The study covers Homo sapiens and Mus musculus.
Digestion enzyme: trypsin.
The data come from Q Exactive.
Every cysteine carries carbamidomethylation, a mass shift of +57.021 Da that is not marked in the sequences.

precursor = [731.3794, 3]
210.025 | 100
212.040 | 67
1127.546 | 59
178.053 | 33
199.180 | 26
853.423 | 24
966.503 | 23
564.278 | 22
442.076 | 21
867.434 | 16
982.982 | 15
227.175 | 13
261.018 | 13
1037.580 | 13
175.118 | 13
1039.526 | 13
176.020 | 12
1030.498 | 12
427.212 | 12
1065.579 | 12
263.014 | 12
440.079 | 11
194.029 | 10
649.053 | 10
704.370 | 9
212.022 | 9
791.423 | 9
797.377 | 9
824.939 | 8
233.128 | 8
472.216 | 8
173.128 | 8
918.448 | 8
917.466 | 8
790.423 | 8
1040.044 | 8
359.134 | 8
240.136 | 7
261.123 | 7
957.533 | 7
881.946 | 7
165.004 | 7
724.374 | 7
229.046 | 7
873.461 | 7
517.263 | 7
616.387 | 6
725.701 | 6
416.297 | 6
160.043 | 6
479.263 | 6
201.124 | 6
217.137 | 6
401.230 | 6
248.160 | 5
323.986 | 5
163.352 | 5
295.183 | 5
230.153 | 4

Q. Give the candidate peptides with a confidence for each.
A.
* RMLPPEELVPYYTDAKNR: 0.99

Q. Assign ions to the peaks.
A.
y1 175.12
b3^2 201.12
b3 401.23
b7^2 427.21
y9^2 564.28
y6 704.37
b6 724.37
precursor-17^3 725.70
b7 853.42
y7 867.43
b8 966.50
y8 1030.50
a9 1037.58
b9 1065.58
y9 1127.55